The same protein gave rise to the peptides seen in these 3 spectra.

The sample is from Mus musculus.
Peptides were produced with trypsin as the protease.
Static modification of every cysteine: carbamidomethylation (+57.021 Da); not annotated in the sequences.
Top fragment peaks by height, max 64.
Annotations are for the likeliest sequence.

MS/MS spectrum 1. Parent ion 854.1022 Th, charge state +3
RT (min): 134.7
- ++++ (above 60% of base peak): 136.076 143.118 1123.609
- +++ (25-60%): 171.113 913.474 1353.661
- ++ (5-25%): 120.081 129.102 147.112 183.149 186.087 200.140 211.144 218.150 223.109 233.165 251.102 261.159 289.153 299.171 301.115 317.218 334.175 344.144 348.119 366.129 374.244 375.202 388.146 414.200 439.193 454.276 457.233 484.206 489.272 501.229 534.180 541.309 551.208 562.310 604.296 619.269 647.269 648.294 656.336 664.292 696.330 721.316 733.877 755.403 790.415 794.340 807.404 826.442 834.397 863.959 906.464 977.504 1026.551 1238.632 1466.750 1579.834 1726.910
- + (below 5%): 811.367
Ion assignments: 147.11 (y1) | 218.15 (y2) | 317.22 (y3) | 454.28 (y4) | 541.31 (y5) | 656.34 (y6) | 755.40 (y7) | 826.44 (y8) | 913.47 (y9) | 1026.55 (y10) | 1123.61 (y11) | 562.31 (y11++) | 1238.63 (y12) | 1353.66 (y13) | 1466.75 (y14) | 733.88 (y14++) | 1579.83 (y15) | 790.42 (y15++) | 1726.91 (y16) | 863.96 (y16++) | 977.50 (y18++) | 171.11 (b2) | 334.18 (b3) | 721.32 (b7) | 834.40 (b8) | 129.10 (y1-H2O) | 200.14 (y2-H2O) | 143.12 (a2) | 183.15 (PL-CO internal) | 186.09 (AN internal) | 211.14 (PL internal) | 223.11 (YS-CO internal) | 233.17 (IF-CO internal) | 251.10 (YS internal) | 261.16 (IF internal) | 299.17 (ANI internal) | 301.12 (DAN internal) | 344.14 (LDD internal) | 348.12 (YSD-H2O internal) | 366.13 (YSD internal) | 374.24 (IFL internal) | 375.20 (NIF internal) | 388.15 (SDAN internal) | 414.20 (DANI internal) | 439.19 (VDSH internal) | 489.27 (FLLD internal) | 120.08 (imm. F) | 136.08 (imm. Y)
Candidates, best first: {"AVYSDANIFLLDDPLSAVDSHVAK": "99%"}

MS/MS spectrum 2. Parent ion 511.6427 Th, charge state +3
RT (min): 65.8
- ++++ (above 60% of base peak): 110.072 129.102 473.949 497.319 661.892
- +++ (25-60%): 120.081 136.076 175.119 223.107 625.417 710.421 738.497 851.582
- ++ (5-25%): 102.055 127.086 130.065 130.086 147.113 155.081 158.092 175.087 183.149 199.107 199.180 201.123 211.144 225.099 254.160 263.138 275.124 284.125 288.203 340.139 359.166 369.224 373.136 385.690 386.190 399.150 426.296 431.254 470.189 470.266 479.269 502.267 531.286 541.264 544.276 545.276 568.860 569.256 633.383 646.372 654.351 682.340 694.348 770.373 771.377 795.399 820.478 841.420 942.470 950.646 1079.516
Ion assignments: 147.11 (y1) | 497.32 (y4) | 625.42 (y5) | 738.50 (y6) | 851.58 (y7) | 426.30 (y7++) | 950.65 (y8) | 568.86 (y10++) | 633.38 (y11++) | 661.89 (y12++) | 710.42 (y13++) | 473.95 (y13+++) | 211.14 (b2) | 682.34 (b7) | 129.10 (y1-H2O) | 130.09 (y1-NH3) | 183.15 (a2) | 284.13 (PGE internal) | 373.14 (GEDA internal) | 399.15 (PGED internal) | 470.19 (PGEDA internal) | 569.26 (PGEDAV internal) | 102.06 (imm. E)
Candidates, best first: {"IPGEDAVLLKPRPK": "99%"}

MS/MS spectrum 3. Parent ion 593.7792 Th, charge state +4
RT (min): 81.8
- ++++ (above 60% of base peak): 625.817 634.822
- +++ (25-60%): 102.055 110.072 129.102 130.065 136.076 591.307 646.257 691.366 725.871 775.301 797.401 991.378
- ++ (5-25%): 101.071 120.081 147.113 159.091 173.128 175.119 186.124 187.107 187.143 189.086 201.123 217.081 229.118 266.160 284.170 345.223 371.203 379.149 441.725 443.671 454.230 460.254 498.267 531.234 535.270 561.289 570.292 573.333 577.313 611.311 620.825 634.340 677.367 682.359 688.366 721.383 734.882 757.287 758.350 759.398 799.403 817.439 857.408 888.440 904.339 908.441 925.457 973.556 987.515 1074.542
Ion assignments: 147.11 (y1) | 284.17 (y2) | 371.20 (y3) | 531.23 (y4) | 646.26 (y5) | 775.30 (y6) | 904.34 (y7) | 991.38 (y8) | 611.31 (b5) | 441.73 (b7++) | 498.27 (b8++) | 591.31 (b9++) | 634.82 (b10++) | 691.37 (b11++) | 734.88 (b12++) | 799.40 (b13++) | 129.10 (y1-H2O) | 266.16 (y2-H2O) | 757.29 (y6-H2O) | 379.15 (y6-H2O++) | 443.67 (y7-H2O++) | 175.12 (b3-H2O++) | 625.82 (b10-H2O++) | 682.36 (b11-H2O++) | 725.87 (b12-H2O++) | 173.13 (SL-CO internal) | 189.09 (SE-CO internal) | 201.12 (SL internal) | 217.08 (SE internal) | 229.12 (DL internal) | 102.06 (imm. E) | 110.07 (imm. H) | 159.09 (imm. W)
Candidates, best first: {"RPLEDRDLWSLSEEDCSHK": "99%"}
Apparently also in the isolation window: GKAEEWGVQYVETSAK, charge 3, m/z 594.63; its peaks: 186.12 (b2) | 535.27 (y5) | 634.34 (y6) | 758.35 (b7) | 797.40 (y7) | 857.41 (b8) | 925.46 (y8)

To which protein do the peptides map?
ATP-binding cassette sub-family C member 3 (Abcc3, B2RX12).